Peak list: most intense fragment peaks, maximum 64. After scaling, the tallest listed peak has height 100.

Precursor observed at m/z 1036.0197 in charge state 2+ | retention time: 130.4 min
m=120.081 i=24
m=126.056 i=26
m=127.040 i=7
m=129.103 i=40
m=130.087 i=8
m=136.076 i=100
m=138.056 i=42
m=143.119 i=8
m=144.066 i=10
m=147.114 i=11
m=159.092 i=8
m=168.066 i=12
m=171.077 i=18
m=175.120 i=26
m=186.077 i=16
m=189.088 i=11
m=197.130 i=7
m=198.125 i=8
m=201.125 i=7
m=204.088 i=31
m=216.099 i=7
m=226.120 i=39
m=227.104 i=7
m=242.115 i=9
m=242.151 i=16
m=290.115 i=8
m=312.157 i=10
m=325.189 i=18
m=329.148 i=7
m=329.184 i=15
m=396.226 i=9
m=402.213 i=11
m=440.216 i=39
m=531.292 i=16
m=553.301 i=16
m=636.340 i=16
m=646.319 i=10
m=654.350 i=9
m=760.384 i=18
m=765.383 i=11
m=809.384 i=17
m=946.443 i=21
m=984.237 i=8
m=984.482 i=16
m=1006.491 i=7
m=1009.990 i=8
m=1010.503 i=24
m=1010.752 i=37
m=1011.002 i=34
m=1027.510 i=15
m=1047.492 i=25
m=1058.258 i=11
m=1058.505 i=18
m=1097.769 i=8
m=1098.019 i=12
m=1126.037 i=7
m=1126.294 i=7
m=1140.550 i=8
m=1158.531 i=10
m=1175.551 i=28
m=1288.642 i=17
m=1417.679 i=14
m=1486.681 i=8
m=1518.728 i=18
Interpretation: (-17.03)-QSLQLTEIQTHYDEVQR (very strong, 99%)
Chemical formula: C89H139N25O32
Share of listed intensity explained: 43%
Bond coverage: 12 of 16
Neutral mass: 2070.025 Da
Identified fragments: 175.120 is y1, 531.292 is y4, 646.319 is y5, 809.384 is y6, 946.443 is y7, 1047.492 is y8, 1175.551 is y9, 1288.642 is y10, 1417.679 is y11, 1518.728 is y12, 312.157 is b3, 440.216 is b4, 553.301 is b5, 654.350 is b6, 1158.531 is y9-NH3, 636.340 is b6-H2O, 765.383 is b7-H2O, 171.077 is a2, 1027.510 is precursor-NH3 2+, 201.125 is int. SL, 242.151 is int. LQ, 329.184 is int. SLQ, 136.076 is Imm-Y

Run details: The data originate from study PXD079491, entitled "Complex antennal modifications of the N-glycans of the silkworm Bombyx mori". Species of origin: Bombyx mori. Sample conditions: extract: HILIC glycopeptide enrichment, trypsin in-solution digest. Enzymatic digestion was performed using trypsin. Fragmentation: HCD; instrument: Q Exactive HF.